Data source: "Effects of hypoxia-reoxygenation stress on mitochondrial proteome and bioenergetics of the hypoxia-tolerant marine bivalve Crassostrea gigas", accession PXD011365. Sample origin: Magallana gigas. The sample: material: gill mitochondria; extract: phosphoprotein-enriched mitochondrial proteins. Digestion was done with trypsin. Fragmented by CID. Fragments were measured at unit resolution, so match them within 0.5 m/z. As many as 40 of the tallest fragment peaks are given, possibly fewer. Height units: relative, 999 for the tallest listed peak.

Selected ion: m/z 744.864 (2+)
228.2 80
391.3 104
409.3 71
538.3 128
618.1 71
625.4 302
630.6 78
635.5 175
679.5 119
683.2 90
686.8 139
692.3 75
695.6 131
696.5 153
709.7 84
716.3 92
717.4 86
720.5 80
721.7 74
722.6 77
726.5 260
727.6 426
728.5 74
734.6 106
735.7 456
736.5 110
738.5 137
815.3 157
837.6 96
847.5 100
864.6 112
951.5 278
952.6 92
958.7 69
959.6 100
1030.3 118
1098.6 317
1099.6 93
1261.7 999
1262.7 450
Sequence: VQYFNVLSEMMK (prob. 99%)
Elemental formula: C67H105N15O19S2
Monoisotopic mass: 1487.7153 Da
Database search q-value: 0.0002
Order not fixed by the main ion series: F4-N5, S8-E9, M10-K12
Marked peaks: 228.2 -> b2; 391.3 -> b3; 409.3 -> y3; 538.3 -> y4 or b4; 625.4 -> y5; 695.6 -> y11++; 735.7 -> p-H2O++; 738.5 -> y6; 837.6 -> y7; 847.5 -> b7-NH3; 864.6 -> b7; 951.5 -> y8 or b8; 1098.6 -> y9; 1099.6 -> y9 13C; 1261.7 -> y10; 1262.7 -> y10 13C